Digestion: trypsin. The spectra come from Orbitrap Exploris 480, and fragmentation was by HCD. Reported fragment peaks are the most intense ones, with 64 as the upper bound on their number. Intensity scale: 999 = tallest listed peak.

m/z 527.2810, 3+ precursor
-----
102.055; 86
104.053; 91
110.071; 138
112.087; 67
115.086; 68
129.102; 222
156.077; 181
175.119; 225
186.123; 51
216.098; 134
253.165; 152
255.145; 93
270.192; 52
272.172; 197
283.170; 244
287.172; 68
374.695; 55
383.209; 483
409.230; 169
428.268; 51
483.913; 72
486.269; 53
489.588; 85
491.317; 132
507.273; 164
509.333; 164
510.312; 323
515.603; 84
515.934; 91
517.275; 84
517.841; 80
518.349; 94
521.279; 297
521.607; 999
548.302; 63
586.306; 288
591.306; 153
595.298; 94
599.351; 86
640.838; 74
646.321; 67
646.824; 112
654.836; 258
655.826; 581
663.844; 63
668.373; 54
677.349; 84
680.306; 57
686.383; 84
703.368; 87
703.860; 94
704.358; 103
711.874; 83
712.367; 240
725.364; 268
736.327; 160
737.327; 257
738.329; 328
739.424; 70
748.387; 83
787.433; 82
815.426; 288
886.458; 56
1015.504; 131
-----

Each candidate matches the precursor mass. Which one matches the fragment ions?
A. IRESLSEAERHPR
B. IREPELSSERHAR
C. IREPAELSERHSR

The answer is A, IRESLSEAERHPR.

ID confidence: 0.99
Peak annotations: Imm-E (102.055), Imm-H (110.071), Imm-R-17 (112.087), y1 (175.119), b2-17 (253.165), y2-17 (255.145), b2 (270.192), y2 (272.172), y4^2 (283.170), y6-17^2 (374.695), y6^2 (383.209), y3 (409.230), b4 (486.269), y12^3 (489.588), parent-18^3 (521.279), parent-17^3 (521.607), y4-17 (548.302), b10^2 (586.306), y10^2 (591.306), b5 (599.351), b11-17^2 (646.321), y11-18^2 (646.824), b11^2 (654.836), y11^2 (655.826), b6-18 (668.373), y5-17 (677.349), b6 (686.383), b12^2 (703.368), y12-17^2 (725.364), y6-17 (748.387), a7 (787.433), b7 (815.426), b8 (886.458), b9 (1015.504)